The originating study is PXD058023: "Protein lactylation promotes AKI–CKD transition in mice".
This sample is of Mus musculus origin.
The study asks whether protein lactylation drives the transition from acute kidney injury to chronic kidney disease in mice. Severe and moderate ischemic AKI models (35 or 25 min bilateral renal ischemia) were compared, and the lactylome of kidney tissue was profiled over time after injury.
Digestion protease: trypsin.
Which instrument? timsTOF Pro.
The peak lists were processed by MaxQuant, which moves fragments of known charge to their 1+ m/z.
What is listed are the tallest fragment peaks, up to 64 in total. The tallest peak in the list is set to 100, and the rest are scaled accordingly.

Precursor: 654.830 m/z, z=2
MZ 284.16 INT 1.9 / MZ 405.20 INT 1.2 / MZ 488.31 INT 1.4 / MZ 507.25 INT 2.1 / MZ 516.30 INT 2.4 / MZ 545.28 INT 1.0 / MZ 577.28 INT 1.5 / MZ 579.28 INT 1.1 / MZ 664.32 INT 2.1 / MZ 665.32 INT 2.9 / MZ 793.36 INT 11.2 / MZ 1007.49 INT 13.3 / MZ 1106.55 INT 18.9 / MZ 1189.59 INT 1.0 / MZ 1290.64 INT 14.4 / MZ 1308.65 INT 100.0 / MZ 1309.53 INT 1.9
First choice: TTVK[+86.0368]ESATEEK (prob. 90%)
Modified residues: hydroxyisobutyrylation on K4 | Chemical formula: C54H93N13O24 | Bonds covered: 6 of 10 | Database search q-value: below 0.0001 | Source protein: Dynactin subunit 2 (Dctn2, Q99KJ8) | Order taken from the database: A7-T8, E9-K11
Ions assigned: y3 +EEK at 405.20, y5 +AT at 577.28, y6 +S at 664.32, y7 +E at 793.36, y8 +K[+86.0368] at 1007.49, y9 +V at 1106.55, b4 at 516.30, y9-NH3 2+ at 545.28, y10-H2O at 1189.59, b3-H2O at 284.16, a4 at 488.31, prec at 1308.65